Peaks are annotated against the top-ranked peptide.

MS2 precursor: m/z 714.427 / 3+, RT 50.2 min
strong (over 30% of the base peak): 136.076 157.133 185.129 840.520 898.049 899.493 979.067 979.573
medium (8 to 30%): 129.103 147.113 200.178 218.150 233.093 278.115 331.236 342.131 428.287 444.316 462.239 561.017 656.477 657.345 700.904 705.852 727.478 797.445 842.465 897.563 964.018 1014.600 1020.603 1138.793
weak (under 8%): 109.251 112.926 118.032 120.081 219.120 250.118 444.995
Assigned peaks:
| m/z | ion |
|---|---|
| 147.113 | y1 +K |
| 218.150 | y2 +A |
| 331.236 | y3 +L |
| 444.316 | y4 +L |
| 656.477 | y6 +VI |
| 1138.793 | y10 |
| 727.478 | y13^2 +DLS |
| 840.520 | y15^2 +PE |
| 979.067 | y17^2 +YN |
| 1014.600 | y18^2 +A |
| 185.129 | b2 +IA |
| 462.239 | b4 +YN |
| 129.103 | y1-H2O |
| 157.133 | a2 |
| 250.118 | internal YN-CO |
| 278.115 | internal YN |
| 342.131 | internal PED |
| 136.076 | immonium Y |
| 979.573 | y17^2 M+1 |
Interpretation: IAYNPEDLSLKQLVILLAK, 0.99
PTMs: none
Elemental formula: C100H169N23O28
Bond coverage: 10 of 18
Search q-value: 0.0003
Protein: ATPase, P-type (Transporting), HAD superfamily, subfamily IC (Celly_2047, F0RDV8)
Organism: Cellulophaga lytica
Measured neutral mass: 2140.259 Da
Order taken from the database: Y3-N4, P5-E6, D7-S9, L10-L13, V14-I15

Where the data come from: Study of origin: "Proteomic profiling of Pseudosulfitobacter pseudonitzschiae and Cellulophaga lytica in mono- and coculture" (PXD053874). The study covers Cellulophaga lytica and Pseudosulfitobacter pseudonitzschiae. Sample conditions: material: cells from agar colonies; medium: RMAR agar (1.2% agar). The digest was prepared with trypsin. How were the spectra acquired? On Orbitrap Exploris 480, using HCD.